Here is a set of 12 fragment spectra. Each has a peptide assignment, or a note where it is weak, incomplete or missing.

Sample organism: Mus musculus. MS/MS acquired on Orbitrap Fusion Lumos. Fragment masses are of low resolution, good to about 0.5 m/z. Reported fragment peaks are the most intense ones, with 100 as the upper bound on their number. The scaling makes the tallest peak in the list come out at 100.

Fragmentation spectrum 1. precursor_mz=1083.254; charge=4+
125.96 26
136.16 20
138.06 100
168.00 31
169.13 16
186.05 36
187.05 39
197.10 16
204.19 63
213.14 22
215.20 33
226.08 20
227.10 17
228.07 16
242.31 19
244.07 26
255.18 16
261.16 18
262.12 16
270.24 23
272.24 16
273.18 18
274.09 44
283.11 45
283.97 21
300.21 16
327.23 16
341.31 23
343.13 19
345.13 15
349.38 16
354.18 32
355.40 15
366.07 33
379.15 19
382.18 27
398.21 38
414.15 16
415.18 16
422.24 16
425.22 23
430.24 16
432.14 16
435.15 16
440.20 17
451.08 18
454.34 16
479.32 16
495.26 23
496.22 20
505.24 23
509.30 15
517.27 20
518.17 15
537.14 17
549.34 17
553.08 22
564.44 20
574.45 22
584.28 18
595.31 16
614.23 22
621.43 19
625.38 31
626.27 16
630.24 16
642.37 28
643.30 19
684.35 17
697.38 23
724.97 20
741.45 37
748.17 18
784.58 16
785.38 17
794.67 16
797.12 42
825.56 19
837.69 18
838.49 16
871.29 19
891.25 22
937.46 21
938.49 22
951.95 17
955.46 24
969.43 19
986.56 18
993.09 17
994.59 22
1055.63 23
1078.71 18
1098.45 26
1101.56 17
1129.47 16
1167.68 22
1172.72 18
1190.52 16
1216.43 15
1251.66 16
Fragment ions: no ion series assigned
Best candidate: none found

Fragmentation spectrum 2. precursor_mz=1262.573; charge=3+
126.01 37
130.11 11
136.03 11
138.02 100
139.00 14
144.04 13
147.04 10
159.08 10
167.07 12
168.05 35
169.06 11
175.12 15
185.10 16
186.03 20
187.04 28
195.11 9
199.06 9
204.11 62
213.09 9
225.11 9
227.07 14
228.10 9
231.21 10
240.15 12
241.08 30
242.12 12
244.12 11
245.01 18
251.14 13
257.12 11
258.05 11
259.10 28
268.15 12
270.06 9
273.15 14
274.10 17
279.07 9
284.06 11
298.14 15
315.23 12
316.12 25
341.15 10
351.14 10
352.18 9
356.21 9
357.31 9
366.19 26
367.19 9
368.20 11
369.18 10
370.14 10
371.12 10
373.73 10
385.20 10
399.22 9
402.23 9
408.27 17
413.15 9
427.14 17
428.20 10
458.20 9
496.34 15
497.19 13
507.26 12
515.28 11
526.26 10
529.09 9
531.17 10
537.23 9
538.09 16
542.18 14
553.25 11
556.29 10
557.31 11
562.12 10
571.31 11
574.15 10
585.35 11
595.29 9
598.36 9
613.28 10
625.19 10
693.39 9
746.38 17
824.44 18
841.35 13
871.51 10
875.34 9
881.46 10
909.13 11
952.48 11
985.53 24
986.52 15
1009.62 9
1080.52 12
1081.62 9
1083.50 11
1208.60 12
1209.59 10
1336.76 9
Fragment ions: no ion series assigned
Best candidate: unknown

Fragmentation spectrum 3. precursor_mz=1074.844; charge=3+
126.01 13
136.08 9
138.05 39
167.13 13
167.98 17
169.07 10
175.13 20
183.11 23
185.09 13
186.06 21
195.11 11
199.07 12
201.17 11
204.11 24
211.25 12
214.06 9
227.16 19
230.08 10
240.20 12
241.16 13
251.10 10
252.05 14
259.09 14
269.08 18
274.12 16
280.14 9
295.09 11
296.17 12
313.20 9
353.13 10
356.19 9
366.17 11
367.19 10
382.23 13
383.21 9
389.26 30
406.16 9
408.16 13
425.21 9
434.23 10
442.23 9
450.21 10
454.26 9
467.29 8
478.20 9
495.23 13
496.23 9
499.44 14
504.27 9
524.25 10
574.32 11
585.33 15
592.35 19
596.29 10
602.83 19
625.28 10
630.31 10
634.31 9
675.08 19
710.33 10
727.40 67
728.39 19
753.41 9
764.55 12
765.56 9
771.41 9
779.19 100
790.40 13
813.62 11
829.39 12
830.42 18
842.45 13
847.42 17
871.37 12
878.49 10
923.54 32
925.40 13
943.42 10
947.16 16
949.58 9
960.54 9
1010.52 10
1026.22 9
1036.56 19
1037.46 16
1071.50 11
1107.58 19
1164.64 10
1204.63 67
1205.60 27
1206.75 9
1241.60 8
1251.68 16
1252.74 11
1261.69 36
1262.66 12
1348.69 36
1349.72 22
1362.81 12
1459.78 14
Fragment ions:
- 175.13: y1 +R
- 389.26: y3 +IT
- 195.11: y3++
- 504.27: y4 +D
- 764.55: y6 +FL
- 878.49: y7 +N
- 949.58: y8 +A
- 1036.56: y9 +S
- 1164.64: y10 +Q
- 1251.68: y11 +S
- 1348.69: y12 +P
- 829.39: y15++ +VPL
- 1026.22: y18++ +S(ph)PE
- 269.08: b2 +MH
- 356.19: b3 +S
- 842.45: b8
- 943.42: b9 +T
- 1071.50: b10 +Q
- 251.10: b2-H2O
- 425.21: b4-H2O
- 524.25: b5-H2O
- 625.28: b6-H2O
- 925.40: b9-H2O
- 241.16: a2
- 1241.60: b12-H3PO4 or y23-H3PO4++
- 1037.46: y9 isotope
- 1252.74: y11 isotope
- 1349.72: y12 isotope
Best candidate: MHSSVTQATQTS(ph)PEVPLPSQSANFLDITR (0.80); MHSSVTQATQT(ph)SPEVPLPSQSANFLDITR (0.20)
Protein's organism: Mus musculus

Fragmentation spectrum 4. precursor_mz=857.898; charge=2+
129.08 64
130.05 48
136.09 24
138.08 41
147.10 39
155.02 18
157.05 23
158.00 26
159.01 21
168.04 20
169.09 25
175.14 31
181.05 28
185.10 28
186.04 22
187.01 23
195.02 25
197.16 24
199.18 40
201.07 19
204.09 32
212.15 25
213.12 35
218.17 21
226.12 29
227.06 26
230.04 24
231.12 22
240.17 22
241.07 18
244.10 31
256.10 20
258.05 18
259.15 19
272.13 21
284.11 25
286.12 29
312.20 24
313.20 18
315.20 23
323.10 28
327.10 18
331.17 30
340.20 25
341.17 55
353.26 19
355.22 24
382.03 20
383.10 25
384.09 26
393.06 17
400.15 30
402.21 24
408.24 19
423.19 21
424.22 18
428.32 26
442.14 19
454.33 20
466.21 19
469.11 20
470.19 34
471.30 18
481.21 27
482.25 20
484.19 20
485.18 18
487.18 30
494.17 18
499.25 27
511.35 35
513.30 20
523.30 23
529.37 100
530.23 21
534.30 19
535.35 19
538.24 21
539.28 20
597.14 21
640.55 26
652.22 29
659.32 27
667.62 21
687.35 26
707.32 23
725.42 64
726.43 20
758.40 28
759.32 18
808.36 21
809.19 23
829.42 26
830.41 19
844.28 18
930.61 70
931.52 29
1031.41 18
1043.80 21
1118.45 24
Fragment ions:
- 147.10: y1 +K
- 218.17: y2 +A
- 331.17: y3 +L
- 529.37: y5 +PT
- 758.40: y7 +TQ
- 829.42: y8 +A
- 930.61: y9 +T
- 1043.80: y10 +I
- 384.09: b3 +S(ph)ES
- 129.08: y1-H2O
- 199.18: b2-H3PO4
- 286.12: b3-H3PO4
- 400.15: b4-H3PO4
- 481.21: b4-NH3
- 487.18: b5-H3PO4
- 687.35: b7-H3PO4
- 470.19: a4
- 530.23: y5 isotope
- 759.32: y7 isotope
- 931.52: y9 isotope
Best candidate: S(ph)ESNSSITATQPTLAK (0.75); SES(ph)NSSITATQPTLAK (0.15); SESNS(ph)SITATQPTLAK (0.05)
Protein's organism: Mus musculus

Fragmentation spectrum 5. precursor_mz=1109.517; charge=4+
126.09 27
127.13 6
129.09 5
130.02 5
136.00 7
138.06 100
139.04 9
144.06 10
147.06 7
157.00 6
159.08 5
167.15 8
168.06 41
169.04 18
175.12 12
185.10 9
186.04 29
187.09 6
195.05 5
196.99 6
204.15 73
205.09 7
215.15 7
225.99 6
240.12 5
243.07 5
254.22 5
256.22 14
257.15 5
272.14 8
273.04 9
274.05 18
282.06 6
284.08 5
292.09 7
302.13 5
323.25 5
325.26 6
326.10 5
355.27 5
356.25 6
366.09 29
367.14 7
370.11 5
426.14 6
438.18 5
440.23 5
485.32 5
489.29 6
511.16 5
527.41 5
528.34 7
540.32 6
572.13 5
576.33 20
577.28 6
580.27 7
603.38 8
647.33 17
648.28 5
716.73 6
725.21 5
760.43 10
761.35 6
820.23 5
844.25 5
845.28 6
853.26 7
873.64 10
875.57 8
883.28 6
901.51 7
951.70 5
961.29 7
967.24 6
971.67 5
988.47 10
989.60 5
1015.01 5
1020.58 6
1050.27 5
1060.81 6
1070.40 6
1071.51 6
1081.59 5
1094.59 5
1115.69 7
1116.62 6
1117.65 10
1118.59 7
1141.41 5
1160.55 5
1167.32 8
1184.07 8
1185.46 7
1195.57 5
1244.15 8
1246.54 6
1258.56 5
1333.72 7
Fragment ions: no ion series assigned
Best candidate: unknown

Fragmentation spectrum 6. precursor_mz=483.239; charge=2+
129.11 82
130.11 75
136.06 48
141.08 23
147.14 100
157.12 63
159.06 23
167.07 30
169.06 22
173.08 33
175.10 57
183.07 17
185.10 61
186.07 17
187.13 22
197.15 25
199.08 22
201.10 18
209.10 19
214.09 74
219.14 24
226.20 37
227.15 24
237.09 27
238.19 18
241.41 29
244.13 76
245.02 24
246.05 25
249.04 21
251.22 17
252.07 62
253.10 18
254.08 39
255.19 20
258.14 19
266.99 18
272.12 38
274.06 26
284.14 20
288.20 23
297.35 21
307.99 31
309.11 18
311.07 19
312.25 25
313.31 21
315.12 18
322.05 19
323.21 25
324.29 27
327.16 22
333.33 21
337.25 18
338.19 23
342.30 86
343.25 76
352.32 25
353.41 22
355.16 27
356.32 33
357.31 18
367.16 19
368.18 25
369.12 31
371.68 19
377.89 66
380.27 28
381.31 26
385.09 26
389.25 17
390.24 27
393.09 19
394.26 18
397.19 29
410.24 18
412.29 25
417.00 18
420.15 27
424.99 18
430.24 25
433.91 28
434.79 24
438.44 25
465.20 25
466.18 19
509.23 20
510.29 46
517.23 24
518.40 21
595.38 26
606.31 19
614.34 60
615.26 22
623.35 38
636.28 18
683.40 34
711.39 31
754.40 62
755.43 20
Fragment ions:
- 147.14: y1 +K
- 244.13: y2 +P
- 430.24: y4 +SV
- 623.35: b5
- 129.11: y1-H2O
- 226.20: y2-H2O
- 209.10: b2-H3PO4
- 337.25: b3-H3PO4
Best candidate: (ac)-S(ph)PKTSVPK (0.95)
Calculated monoisotopic mass: 964.4631 Da
Protein's organism: Mus musculus

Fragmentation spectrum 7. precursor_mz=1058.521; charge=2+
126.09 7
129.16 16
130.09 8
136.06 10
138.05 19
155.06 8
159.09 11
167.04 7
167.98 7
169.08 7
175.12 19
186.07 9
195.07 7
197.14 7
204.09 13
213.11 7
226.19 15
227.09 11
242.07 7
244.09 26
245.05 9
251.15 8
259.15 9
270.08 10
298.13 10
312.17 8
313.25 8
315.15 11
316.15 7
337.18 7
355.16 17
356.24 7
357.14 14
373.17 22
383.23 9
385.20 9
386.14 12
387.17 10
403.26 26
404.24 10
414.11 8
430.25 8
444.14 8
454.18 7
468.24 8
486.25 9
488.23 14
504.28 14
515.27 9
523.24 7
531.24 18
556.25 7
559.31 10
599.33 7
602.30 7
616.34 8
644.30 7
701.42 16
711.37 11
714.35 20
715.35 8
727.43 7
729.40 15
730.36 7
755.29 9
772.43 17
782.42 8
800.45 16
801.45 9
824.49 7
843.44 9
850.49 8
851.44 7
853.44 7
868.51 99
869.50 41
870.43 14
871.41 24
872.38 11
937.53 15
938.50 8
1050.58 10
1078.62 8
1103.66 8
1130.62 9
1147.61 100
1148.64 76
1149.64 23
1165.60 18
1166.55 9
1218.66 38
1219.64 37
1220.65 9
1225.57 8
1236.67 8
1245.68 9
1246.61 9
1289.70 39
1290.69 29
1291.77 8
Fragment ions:
- 175.12: y1 +R
- 403.26: y3 +PM
- 504.28: y4 +T
- 714.35: y6 +PL
- 868.51: y8 +PG
- 1245.68: y11 +PIS(ph)
- 244.09: b2 +KD
- 373.17: b3 +E
- 559.31: b4 +W
- 616.34: b5 +G
- 729.40: b6 +L
- 800.45: b7 +A
- 871.41: b8 +A
- 385.20: y3-H2O
- 486.25: y4-H2O
- 850.49: y8-H2O
- 937.53: y9-H3PO4
- 1050.58: y10-H3PO4
- 1147.61: y11-H3PO4
- 1218.66: y12-H3PO4
- 1289.70: y13-H3PO4
- 226.19: b2-H2O
- 355.16: b3-H2O
- 711.37: b6-H2O
- 782.42: b7-H2O
- 853.44: b8-H2O
- 531.24: a4
- 772.43: a7
- 843.44: a8
- 701.42: a6 or b14-H3PO4++
- 159.09: Imm-W
- 404.24: y3 isotope
- 715.35: y6 isotope
- 730.36: b6 isotope
- 801.45: b7 isotope
- 869.50: y8 isotope
- 872.38: b8 isotope
- 938.50: y9-H3PO4 isotope
- 1290.69: y13-H3PO4 isotope
Best candidate: KDEWGLAAPIS(ph)PGPLTPMR (0.99)
Calculated monoisotopic mass: 2115.0224 Da
Protein's organism: Mus musculus

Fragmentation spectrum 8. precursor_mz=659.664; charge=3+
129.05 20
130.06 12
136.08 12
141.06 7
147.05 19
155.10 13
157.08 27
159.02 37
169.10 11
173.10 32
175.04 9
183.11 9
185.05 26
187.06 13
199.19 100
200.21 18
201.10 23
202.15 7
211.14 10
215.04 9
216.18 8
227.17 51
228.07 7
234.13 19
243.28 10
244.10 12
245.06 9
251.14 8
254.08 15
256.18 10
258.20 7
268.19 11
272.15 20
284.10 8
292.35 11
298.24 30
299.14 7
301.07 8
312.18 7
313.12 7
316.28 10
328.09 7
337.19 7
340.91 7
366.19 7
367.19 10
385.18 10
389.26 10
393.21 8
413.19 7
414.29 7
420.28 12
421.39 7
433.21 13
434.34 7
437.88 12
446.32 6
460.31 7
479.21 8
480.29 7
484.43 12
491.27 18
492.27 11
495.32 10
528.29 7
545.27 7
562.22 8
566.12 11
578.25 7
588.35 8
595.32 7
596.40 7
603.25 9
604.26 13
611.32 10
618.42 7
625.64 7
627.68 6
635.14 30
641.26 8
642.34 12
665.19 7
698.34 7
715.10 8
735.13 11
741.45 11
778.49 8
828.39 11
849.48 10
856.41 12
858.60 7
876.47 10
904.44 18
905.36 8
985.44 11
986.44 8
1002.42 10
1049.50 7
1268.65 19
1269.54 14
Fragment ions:
- 147.05: y1 +K
- 234.13: y2 +S
- 420.28: y3 +W
- 491.27: y4 +A
- 604.26: y5 +L
- 741.45: y6 +H
- 856.41: y7 +D
- 985.44: y8 +E
- 227.17: b2 +LI
- 298.24: b3 +A
- 611.32: b6 +LSI
- 129.05: y1-H2O
- 393.21: b4-H2O
- 199.19: a2
- 735.13: y13-H3PO4++ or b13-H2O++
- 159.02: Imm-W
- 986.44: y8 isotope
Best candidate: LIALSIDS(ph)VEDHLAWSK (0.70); LIALS(ph)IDSVEDHLAWSK (0.25)
Protein's organism: Mus musculus

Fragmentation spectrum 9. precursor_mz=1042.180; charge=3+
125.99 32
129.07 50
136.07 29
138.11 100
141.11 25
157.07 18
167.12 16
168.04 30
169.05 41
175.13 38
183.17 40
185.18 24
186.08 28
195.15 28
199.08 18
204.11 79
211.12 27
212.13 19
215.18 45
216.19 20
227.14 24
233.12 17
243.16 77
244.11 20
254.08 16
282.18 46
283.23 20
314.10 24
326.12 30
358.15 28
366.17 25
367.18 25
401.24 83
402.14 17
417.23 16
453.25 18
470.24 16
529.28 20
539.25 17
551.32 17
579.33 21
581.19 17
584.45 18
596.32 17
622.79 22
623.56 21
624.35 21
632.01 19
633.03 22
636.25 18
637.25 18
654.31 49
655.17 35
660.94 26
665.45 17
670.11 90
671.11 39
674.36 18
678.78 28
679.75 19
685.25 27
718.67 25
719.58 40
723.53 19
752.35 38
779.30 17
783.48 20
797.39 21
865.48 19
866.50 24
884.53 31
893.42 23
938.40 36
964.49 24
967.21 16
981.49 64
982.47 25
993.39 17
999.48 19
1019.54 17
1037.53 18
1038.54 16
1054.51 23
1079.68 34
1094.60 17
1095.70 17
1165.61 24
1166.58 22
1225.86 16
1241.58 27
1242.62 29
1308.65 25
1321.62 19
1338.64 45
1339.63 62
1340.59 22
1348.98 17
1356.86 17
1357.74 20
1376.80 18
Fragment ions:
- 175.13: y1 +R
- 401.24: y3 +PE
- 752.35: y6 +PSS(ph)
- 1242.62: y10
- 1339.63: y11 +P
- 1357.74: y26++
- 243.16: b2 +LE
- 314.10: b3 +A
- 893.42: b19++
- 470.24: y4-H3PO4
- 654.31: y6-H3PO4
- 783.48: y7-H3PO4
- 981.49: y9-H3PO4
- 1241.58: y11-H3PO4
- 1338.64: y12-H3PO4
- 674.36: b7-H2O
- 215.18: a2
- 884.53: y8-H3PO4 or b19-H2O++
- 136.07: Imm-Y
- 402.14: y3 isotope
- 1340.59: y11 isotope
Best candidate: LEAPPSPSLGSGLGSKPLPPYPTEPSS(ph)PER (0.90); LEAPPSPSLGSGLGSKPLPPYPTEPS(ph)SPER (0.05)
Calculated monoisotopic mass: 3123.5166 Da
Protein's organism: Mus musculus

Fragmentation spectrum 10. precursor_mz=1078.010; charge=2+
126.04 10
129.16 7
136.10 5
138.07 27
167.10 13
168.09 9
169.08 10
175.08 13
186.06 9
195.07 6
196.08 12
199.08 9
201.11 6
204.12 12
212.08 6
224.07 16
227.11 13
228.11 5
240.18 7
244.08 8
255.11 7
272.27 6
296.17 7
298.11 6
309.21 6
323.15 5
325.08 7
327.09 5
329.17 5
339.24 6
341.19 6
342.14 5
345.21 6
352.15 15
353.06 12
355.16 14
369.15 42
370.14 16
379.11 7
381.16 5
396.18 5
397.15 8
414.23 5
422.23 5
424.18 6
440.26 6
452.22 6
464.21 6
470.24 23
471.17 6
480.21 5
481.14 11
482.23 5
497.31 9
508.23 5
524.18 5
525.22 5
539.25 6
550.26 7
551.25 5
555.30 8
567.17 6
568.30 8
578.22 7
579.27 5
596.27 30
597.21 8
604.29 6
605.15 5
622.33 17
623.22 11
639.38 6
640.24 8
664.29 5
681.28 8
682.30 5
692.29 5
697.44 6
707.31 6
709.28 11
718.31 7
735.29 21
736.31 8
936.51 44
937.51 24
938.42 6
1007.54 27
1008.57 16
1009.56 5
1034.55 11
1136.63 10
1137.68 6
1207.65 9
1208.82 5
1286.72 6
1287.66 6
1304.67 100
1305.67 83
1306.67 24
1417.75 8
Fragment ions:
- 175.08: y1 +R
- 272.27: y2 +P
- 369.15: y3 +P
- 497.31: y4 +Q
- 596.27: y5 +V
- 697.44: y6 +T
- 936.51: y9 +PAA
- 1007.54: y10 +A
- 1136.63: y11 +E
- 1207.65: y12 +A
- 604.29: y12++
- 1304.67: y13 +P
- 1417.75: y14 +L
- 709.28: y14++
- 623.22: b5
- 255.11: y2-NH3
- 352.15: y3-NH3
- 480.21: y4-NH3
- 1286.72: y13-H2O
- 1287.66: y13-NH3
- 397.15: b4-H3PO4
- 525.22: b5-H3PO4
- 640.24: b6-H3PO4
- 597.21: y5 isotope
- 937.51: y9 isotope
- 1008.57: y10 isotope
- 1137.68: y11 isotope
- 1208.82: y12 isotope
- 1305.67: y13 isotope
Best candidate: TS(ph)PEQDLPAEAPAATVQPPR (0.90); T(ph)SPEQDLPAEAPAATVQPPR (0.10)
Calculated monoisotopic mass: 2153.9994 Da
Protein's organism: Mus musculus

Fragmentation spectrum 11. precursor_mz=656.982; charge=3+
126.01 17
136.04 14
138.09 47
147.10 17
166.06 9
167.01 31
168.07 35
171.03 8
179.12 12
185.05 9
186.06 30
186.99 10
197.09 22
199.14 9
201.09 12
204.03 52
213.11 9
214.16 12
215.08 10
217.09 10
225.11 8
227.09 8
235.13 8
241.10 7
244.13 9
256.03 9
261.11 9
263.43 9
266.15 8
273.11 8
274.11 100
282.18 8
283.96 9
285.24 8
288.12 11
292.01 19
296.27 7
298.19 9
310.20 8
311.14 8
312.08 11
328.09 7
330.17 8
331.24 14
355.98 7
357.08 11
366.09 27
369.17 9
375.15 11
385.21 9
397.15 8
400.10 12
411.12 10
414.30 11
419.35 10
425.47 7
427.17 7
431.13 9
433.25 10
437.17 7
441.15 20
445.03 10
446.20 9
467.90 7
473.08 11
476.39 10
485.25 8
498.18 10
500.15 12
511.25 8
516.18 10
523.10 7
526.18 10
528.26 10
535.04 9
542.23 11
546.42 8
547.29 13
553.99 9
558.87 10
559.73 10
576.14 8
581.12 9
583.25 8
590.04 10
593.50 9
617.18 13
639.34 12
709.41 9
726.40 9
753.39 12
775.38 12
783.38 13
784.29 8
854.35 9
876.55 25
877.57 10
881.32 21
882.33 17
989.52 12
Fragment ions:
- 147.10: y1 +K
- 331.24: y3 +AI
- 547.29: y5 +TD
- 274.11: y5++
- 775.38: y7 +DI
- 876.55: y8 +T
- 989.52: y9 +L
- 310.20: b3 +TAH
- 881.32: b7
- 441.15: b7++
- 328.09: b6-H3PO4++
- 783.38: b7-H3PO4
- 282.18: a3
- 753.39: b13-H2O++ or b6
- 784.29: b7-H3PO4 isotope
- 877.57: y8 isotope
Best candidate: TAHS(ph)FEQVLTDITDAIK (0.70); T(ph)AHSFEQVLTDITDAIK (0.25)
Protein's organism: Mus musculus

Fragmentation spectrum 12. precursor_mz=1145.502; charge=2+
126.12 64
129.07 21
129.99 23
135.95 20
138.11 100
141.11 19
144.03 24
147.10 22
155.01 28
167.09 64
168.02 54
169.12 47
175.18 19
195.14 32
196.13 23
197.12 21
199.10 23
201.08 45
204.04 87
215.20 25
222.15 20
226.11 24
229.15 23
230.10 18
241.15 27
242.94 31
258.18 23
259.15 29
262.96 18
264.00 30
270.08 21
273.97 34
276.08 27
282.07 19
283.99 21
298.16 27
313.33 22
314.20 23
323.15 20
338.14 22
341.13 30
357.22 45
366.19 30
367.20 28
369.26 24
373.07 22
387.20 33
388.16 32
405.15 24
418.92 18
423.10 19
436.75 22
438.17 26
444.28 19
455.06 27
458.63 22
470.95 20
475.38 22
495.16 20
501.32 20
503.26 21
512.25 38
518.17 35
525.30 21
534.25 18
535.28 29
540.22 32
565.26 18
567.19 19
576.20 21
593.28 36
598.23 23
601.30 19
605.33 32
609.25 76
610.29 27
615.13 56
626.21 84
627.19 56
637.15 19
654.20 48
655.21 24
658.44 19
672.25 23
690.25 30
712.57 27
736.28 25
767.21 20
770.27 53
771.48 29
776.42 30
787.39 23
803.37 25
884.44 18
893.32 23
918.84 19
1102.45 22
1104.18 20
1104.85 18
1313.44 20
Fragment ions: no ion series assigned
Best candidate: unidentified